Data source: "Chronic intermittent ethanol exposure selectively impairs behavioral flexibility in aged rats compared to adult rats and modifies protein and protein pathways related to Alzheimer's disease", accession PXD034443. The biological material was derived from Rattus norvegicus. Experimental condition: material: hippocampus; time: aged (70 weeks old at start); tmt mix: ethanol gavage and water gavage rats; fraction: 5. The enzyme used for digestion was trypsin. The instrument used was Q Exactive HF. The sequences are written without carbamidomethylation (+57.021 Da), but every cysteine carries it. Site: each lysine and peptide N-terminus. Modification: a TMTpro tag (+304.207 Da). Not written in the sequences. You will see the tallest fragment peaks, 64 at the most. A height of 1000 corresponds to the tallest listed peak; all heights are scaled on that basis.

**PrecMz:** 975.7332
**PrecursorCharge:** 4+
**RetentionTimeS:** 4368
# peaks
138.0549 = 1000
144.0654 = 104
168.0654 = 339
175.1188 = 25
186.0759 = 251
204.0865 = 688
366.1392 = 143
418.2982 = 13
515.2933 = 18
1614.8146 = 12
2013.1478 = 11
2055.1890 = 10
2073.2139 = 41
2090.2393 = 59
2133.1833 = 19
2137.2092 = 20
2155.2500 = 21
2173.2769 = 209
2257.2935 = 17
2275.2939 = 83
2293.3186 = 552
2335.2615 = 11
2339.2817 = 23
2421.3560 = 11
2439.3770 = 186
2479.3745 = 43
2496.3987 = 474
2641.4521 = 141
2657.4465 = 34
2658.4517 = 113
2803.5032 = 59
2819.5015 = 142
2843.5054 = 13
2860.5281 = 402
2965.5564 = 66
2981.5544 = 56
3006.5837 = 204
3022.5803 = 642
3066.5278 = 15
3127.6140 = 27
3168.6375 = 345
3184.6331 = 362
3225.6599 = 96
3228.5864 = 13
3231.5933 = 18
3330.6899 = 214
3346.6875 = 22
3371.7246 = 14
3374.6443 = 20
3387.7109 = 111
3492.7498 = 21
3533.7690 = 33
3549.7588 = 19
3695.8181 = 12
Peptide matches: unknown
Neutral mass: 3898.904 Da